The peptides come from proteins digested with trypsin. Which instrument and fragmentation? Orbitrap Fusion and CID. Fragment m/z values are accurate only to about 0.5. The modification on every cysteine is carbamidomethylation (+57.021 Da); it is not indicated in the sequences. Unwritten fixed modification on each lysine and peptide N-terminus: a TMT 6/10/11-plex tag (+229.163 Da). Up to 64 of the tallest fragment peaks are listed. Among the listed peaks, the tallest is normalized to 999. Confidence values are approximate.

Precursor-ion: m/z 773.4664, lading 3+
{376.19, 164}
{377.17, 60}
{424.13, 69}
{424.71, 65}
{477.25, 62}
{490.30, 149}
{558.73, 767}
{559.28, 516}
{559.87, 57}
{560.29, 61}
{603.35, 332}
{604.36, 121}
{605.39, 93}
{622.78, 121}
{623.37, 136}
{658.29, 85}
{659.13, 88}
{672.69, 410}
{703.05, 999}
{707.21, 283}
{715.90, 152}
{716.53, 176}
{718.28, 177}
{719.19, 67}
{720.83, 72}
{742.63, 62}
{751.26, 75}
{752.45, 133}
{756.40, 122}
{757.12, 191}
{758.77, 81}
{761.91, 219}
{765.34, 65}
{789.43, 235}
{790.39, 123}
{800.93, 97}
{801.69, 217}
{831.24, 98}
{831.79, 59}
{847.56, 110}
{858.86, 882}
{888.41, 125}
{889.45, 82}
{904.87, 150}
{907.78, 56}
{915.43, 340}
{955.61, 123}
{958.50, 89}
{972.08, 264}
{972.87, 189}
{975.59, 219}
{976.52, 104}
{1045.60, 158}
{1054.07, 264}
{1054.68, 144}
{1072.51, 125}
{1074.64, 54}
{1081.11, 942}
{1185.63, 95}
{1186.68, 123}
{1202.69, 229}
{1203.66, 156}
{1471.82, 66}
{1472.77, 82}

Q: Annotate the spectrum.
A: y1+ +K (376.19), y3+ +LN (603.35), y4+ +D (718.28), y5+ +A (789.43), y6+ +V (888.41), y7+ +S (975.59), y8+ +V (1074.64), y9+ +Q (1202.69), y12+ +PGD (1471.82), b3+ +FLK (847.56), b3++ (424.13), b6++ +PGD (558.73), b7++ +Q (623.37), b8++ +V (672.69), b9++ +S (715.90), b10++ +V (765.34), b11++ +A (800.93), b12++ +D (858.86), y7-NH3+ (958.50), y9-NH3+ (1185.63), b10-H2O++ (756.40), y2+ or b2+ (490.30), y13++ or b13++ (915.43), y3+ 13C (604.36), y4+ 13C (719.19), y5+ 13C (790.39), y6+ 13C (889.45), y7+ 13C (976.52), y9+ 13C (1203.66)

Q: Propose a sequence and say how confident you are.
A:
1. FLKPGDQVSVADLNK 99%

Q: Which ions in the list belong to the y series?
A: y1, y3, y4, y5, y6, y7, y8, y9 and y12.